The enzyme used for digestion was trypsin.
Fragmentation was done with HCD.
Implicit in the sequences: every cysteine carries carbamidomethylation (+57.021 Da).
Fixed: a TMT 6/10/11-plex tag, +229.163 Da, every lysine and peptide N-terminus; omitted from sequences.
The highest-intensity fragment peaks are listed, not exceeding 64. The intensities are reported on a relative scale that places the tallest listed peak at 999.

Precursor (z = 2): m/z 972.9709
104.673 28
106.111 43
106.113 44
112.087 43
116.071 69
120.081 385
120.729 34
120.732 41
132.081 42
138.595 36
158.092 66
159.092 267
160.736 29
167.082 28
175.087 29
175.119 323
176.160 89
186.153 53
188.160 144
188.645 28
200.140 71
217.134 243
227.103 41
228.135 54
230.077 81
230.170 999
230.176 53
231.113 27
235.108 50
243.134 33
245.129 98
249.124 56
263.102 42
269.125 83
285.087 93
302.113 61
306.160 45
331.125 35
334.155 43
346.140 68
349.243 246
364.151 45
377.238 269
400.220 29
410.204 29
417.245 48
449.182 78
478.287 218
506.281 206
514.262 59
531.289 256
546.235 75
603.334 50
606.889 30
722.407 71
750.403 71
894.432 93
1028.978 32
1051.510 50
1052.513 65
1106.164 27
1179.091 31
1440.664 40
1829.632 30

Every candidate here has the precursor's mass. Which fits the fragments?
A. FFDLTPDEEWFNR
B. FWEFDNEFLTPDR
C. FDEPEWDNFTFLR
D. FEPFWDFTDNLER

FEPFWDFTDNLER, candidate D. Matched fragment ions of the b and y series: 2 for A, 2 for B, 2 for C and 9 for D.

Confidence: 0.99
Peak identities:
mz,ion
230.170,tag ion
120.081,imm. F
175.119,y1
377.238,b1
159.092,imm. W
531.289,y4
349.243,a1
217.134,PF-CO internal
478.287,a2
506.281,b2
245.129,PF internal
894.432,y7
230.077,DN internal
449.182,FWD internal
546.235,PFWD internal
200.140,NL-CO internal
722.407,a4
750.403,b4
346.140,DFT-H2O internal
158.092,y1-NH3
1052.513,b6 iso1
302.113,WD internal
514.262,y4-NH3
249.124,FT internal
228.135,NL internal
603.334,b3
1051.510,b6
235.108,DF-CO internal
417.245,y3
364.151,DFT internal
306.160,FW-CO internal
112.087,imm. R-NH3
334.155,FW internal
263.102,DF internal
227.103,EP internal
331.125,TDN internal
243.134,LE internal
400.220,y3-NH3
231.113,FT-H2O internal